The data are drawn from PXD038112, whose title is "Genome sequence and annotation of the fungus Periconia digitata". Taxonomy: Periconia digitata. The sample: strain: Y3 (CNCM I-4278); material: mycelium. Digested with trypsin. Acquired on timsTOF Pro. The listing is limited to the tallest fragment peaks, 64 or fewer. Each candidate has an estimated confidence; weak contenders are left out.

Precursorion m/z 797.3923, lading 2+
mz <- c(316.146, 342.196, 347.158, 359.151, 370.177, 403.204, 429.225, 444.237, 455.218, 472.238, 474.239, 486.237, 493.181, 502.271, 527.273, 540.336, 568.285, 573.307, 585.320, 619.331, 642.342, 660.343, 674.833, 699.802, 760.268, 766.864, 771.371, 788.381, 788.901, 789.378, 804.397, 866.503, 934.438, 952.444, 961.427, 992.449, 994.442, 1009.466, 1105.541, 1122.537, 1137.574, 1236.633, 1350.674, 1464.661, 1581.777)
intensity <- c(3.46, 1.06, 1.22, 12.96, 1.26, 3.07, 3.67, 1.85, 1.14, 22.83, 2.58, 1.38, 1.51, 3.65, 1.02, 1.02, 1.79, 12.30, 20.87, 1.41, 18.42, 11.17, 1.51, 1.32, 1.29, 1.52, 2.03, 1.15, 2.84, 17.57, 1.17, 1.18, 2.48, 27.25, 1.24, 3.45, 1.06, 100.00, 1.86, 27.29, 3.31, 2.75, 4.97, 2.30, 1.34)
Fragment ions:
1009.466: y9
1122.537: y10
952.444: y8
472.238: b4
585.320: b5
642.342: b6
789.378: y7
359.151: b3
573.307: y5
660.343: y6
1350.674: y12
502.271: y4
992.449: y9-17
403.204: y3
934.438: b8
771.371: y7-18
788.381: precursor-18^2+
Assignment: (carb)-SIDLIGYESAVNNR (high, 90%)
Modified residues: carbamylation on the N-terminus; Molecular formula: C67H108N20O25; Calculated mass: 1592.7794 Da; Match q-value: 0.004; Species: Periconia digitata; Measured neutral mass: 1592.770 Da; Stretches of unproven order: S1-I2, N12-R14